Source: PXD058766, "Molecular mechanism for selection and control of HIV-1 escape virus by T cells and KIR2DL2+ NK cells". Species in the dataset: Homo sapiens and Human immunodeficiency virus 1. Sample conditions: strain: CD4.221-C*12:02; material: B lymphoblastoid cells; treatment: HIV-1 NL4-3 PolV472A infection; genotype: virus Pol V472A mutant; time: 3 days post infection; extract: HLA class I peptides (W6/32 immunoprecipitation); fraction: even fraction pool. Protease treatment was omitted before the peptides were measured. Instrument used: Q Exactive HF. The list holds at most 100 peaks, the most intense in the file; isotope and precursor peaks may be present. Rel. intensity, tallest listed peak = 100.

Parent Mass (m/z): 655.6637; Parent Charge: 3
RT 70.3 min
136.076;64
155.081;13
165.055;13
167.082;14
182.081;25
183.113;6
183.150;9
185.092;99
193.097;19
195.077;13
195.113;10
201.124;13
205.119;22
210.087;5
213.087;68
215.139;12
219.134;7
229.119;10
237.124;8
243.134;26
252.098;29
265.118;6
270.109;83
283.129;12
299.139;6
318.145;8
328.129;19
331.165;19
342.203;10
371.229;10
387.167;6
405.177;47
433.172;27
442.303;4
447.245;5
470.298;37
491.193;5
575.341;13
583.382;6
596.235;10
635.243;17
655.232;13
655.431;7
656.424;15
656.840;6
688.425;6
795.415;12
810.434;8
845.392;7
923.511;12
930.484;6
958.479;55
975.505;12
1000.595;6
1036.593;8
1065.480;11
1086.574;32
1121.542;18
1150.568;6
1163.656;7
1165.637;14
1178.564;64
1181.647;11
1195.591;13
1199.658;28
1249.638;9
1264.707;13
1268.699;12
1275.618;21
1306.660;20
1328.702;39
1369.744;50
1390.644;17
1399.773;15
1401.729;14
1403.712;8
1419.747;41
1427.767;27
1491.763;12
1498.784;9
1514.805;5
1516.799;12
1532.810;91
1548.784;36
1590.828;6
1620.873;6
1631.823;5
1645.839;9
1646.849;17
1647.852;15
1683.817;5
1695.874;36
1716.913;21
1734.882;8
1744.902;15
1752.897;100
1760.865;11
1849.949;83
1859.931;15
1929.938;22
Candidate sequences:
  DPGYYTYRNFLKIEVS	near certain
Mods: none; Molecular formula: C92H133N21O27; Monoisotopic mass: 1963.9680 Da; Precursor error: +0.7 ppm; Intensity explained: 52%; Bonds covered: 12 of 15; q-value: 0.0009; Source protein: Receptor for retinol uptake STRA6 (STRA6, Q9BX79); Species: Homo sapiens; Order not fixed by the main ion series: Y7-F10
Labelled peaks: 205.119 (y(2) +VS) | 447.245 (y(4) +IE) | 575.341 (y(5) +K) | 688.425 (y(6) +L) | 1268.699 (y(10)) | 1369.744 (y(11) +T) | 1532.810 (y(12) +Y) | 1695.874 (y(13) +Y) | 1752.897 (y(14) +G) | 1849.949 (y(15) +P) | 213.087 (b(2) +DP) | 270.109 (b(3) +G) | 433.172 (b(4) +Y) | 596.235 (b(5) +Y) | 1390.644 (b(11)) | 1631.823 (b(13) +KI) | 1760.865 (b(14) +E) | 1859.931 (b(15) +V) | 1514.805 (y(12)-H2O) | 1734.882 (y(14)-H2O) | 195.077 (b(2)-H2O) | 252.098 (b(3)-H2O) | 185.092 (a(2)) | 405.177 (a(4)) | 155.081 (internal PG) | 201.124 (internal EV-CO) | 215.139 (internal IE-CO) | 229.119 (internal EV) | 237.124 (internal YT-CO) | 243.134 (internal IE) | 265.118 (internal YT) | 318.145 (internal PGY) | 342.203 (internal IEV) | 371.229 (internal KIE) | 470.298 (internal KIEV) | 136.076 (Imm-Y)